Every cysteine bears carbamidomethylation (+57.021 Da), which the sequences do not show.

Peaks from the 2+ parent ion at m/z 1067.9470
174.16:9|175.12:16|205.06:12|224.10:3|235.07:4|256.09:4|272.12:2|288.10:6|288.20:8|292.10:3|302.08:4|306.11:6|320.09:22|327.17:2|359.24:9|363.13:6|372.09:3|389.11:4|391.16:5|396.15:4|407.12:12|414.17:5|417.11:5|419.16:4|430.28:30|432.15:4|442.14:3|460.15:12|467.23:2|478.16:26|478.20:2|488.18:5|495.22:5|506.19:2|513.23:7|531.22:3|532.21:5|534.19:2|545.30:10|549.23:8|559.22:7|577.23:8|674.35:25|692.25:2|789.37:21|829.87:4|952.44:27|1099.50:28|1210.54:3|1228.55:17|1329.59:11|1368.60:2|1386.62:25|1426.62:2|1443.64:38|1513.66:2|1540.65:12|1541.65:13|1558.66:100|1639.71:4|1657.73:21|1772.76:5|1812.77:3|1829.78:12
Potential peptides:
- ASM[Oxidation]GDVN[Deamidated]GGTEFYDEDAALR 99%
Elemental formula: C88H131N23O37S | Monoisotopic mass: 2133.8797 Da | Mass error: -0.1 ppm | Bonds covered: 17 of 19 | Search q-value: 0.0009 | Source protein: Proteasome regulatory subunit, putative (EHI_005870, C4M2M2) | Protein positions: 209-228 | Protein's organism: Entamoeba histolytica | Observed mass: 2133.879 Da
Annotated peaks: y14 (1558.66); y13 (1443.64); y4 (430.28); y9 (1099.50); y8 (952.44); b5 (478.16); y6 (674.35); y12 (1386.62); M[Oxidation]GD internal (320.09); y15 (1657.73); y7 (789.37); y10 (1228.55); y1 (175.12); y14-NH3 (1541.65); y17 (1829.78); b5-H2O (460.15); M[Oxidation]G internal (205.06); SM[Oxidation]GD internal (407.12); y14-H2O (1540.65); y11 (1329.59); y5 (545.30); y3 (359.24); a6 (549.23); b6 (577.23); y2 (288.20); b6-CH4SO (513.23); b6-H2O (559.22); b3-H2O (288.10); b4 (363.13); b3 (306.11); b5-CH4SO (414.17); y16 (1772.76); y15-H2O (1639.71); M[Oxidation]GDV internal (419.16); SM[Oxidation] internal (235.07); y10-H2O (1210.54); SM[Oxidation]G internal (292.10); y13-NH3 (1426.62); b7 (692.25); GDV internal (272.12); y12-H2O (1368.60)

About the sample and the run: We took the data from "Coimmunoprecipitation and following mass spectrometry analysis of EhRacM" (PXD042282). The specimen is from Entamoeba histolytica HM-1:IMSS. The sample: strain: HM-1:IMSS; material: trophozoites; genotype: HA-EhRacM overexpression; treatment: DSP crosslinking; medium: BIS medium; extract: anti-HA co-immunoprecipitation eluate. Proteins were cut into peptides with trypsin. The instrument used was Orbitrap Fusion Lumos.